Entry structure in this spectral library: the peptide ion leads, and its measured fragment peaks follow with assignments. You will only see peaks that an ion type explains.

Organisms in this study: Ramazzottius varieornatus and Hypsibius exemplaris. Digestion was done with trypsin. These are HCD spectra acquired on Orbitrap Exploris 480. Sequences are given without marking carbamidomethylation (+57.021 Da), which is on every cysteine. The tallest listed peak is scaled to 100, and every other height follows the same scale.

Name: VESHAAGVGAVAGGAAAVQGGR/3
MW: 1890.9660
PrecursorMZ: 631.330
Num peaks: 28
186.087 10 QG internal
228.134 7 VQ internal
257.125 10 AGGA internal
289.162 17 y3+
400.197 4 y4-NH3+
404.702 6 b9++
417.221 30 y4+
440.219 22 b10++
489.755 14 b11++
516.290 31 y5+
524.248 8 b5+
525.274 6 b12++
582.292 8 b14++
587.327 51 y6+
595.283 10 b6+
652.307 11 b7+
658.364 55 y7+
729.402 16 y8+
751.374 15 b8+
786.421 37 y9+
808.396 26 b9+
843.443 100 y10+
851.432 7 a10+
879.432 100 b10+
914.482 57 y11+
978.498 24 b11+
1013.553 4 y12+
1049.545 7 b12+
Conf.: very strong

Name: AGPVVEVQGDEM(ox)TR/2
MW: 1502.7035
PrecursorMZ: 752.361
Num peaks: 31
155.082 8 GP internal
169.133 83 PV-CO internal
175.118 8 y1+
197.129 25 PV internal
226.119 47 b3+
229.119 8 VE internal
254.150 14 GPV internal
296.197 16 PVV internal
297.192 80 a4+
325.186 56 b4+
396.260 32 a5+
424.256 31 b5+
552.241 18 y4+
553.301 23 b6+
652.367 8 b7+
660.296 20 y6-CH4SO+
667.269 9 y5+
688.330 11 y12++
688.829 14 y12++ M+1
724.293 47 y6+
788.352 30 y7-CH4SO+
835.325 10 y7-NH3+
852.351 62 y7+
887.423 32 y8-CH4SO+
951.420 56 y8+
1016.463 63 y9-CH4SO+
1062.453 10 y9-H2O+
1080.463 100 y9+
1115.532 42 y10-CH4SO+
1179.532 76 y10+
1278.598 9 y11+
Conf.: very strong

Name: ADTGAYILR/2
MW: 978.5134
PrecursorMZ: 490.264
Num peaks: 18
136.076 25 imm Y
159.077 41 a2+
175.119 24 y1+
187.071 35 b2+
212.103 7 TGA-H2O internal
230.114 11 TGA internal
271.178 7 y2-NH3+
288.203 22 y2+
327.130 12 b4-H2O+
345.139 4 b4+
388.229 8 y7-H2O++
401.288 27 y3+
445.739 27 y8-H2O++
564.351 67 y4+
635.391 41 y5+
692.409 100 y6+
775.453 5 y7-H2O+
793.456 59 y7+
Conf.: very strong

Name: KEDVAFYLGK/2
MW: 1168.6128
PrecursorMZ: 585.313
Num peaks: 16
129.102 100 y1-H2O+
130.086 26 y1-NH3+
136.076 25 imm Y
147.113 23 y1+
186.124 16 y2-H2O+
204.135 59 y2+
240.135 29 b2-H2O+
317.219 20 y3+
480.285 19 y4+
576.799 43 parent-NH3++
627.355 13 y5+
690.348 14 b6+
698.394 21 y6+
853.419 10 b7+
912.486 36 y8+
1041.530 39 y9+
Conf.: very strong

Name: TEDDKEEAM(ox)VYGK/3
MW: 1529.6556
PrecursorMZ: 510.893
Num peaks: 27
186.124 9 y2-H2O+
203.103 100 a2+
204.134 54 y2+
213.087 8 b2-H2O+
231.098 41 b2+
367.198 41 y3+
466.267 10 y4+
488.198 7 EDDK internal
503.765 7 y9-CH4SO++
535.761 16 y9++
549.303 7 y5-CH4SO+
561.282 7 y10-CH4SO++
593.278 12 y10++
613.298 7 y5+
618.792 25 y11-CH4SO++
620.342 9 y6-CH4SO+
642.282 6 y11-NH3++
650.789 37 y11++
683.311 13 y12-CH4SO++
684.340 14 y6+
706.305 12 y12-H2O++
706.810 14 y12-H2O++ M+1
715.316 12 y12++
749.385 9 y7-CH4SO+
813.382 16 y7+
878.424 17 y8-CH4SO+
942.422 27 y8+
Conf.: very strong